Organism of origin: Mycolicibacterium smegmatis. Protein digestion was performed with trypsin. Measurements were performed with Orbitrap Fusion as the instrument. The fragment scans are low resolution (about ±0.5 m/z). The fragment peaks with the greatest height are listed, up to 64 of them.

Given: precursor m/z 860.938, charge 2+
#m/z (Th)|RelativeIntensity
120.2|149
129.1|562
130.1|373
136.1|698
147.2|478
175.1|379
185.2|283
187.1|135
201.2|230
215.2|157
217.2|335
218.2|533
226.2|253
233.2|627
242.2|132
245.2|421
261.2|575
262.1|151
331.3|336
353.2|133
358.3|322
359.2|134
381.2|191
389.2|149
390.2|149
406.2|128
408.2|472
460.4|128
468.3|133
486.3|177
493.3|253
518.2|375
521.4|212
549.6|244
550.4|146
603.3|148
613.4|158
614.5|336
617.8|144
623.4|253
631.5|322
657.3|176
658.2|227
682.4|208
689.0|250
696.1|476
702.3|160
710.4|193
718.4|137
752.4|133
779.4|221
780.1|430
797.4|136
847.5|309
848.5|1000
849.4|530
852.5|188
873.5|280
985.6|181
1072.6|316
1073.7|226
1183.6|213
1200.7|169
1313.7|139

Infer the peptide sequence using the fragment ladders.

The precursor has m/z 860.938 and charge 2+, which gives a neutral mass of 1719.861 Da.

The y ions, taken from the C-terminus, build up from water plus a proton (19.018):
y1 147.2: +128.2 = K/Q
y2 218.2: +71.0 = A
y3 331.3: +113.1 = L/I
y4 460.4: +129.1 = E
y5 623.4: +163.0 = Y
y7 848.5: +225.1 = possibly K/Q + P
y8 985.6: +137.1 = H
y9 1072.6: +87.0 = S
y10 1200.7: +128.1 = K/Q
y11 1313.7: +113.0 = L/I
Remaining mass between the last y ion and MH+: 407.2 = a stretch of undetermined residues

b series read N-terminus first; origin at a proton (1.007):
b2 261.2: +260.2 = possibly E + M, or F + L/I, or L/I + M(+15.99), or P + Y
b3 408.2: +147.0 = F
b4 521.4: +113.2 = L/I
b? 873.5: +352.1 = a stretch of undetermined residues

Putting the steps together: [gap 260.2]FL(K/Q)SH[gap 225.1]YELA(K/Q). This is not a full sequence. Any L could be I.

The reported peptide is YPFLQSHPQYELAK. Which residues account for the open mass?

The gap of 260.2 is YP, calculated 260.116.
The gap of 225.1 is PQ, calculated 225.111.
Peptide mass: 1719.862 Da (calculated).

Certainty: near certain, 99%
Interpreted peaks: 120.2 [immonium F] | 129.1 [y1-H2O] | 147.2 [y1] | 201.2 [y2-NH3] | 218.2 [y2] | 233.2 [a2] | 261.2 [b2] | 331.3 [y3] | 408.2 [b3] | 460.4 [y4] | 493.3 [a4 or y8^2] | 521.4 [b4] | 623.4 [y5] | 631.5 [b10^2 or b5-H2O] | 657.3 [y11^2] | 696.1 [b11^2] | 718.4 [b6-H2O] | 752.4 [b12^2] | 848.5 [y7] | 849.4 [y7 M+1] | 873.5 [b7] | 985.6 [y8] | 1072.6 [y9] | 1073.7 [y9 M+1] | 1183.6 [y10-NH3] | 1200.7 [y10] | 1313.7 [y11]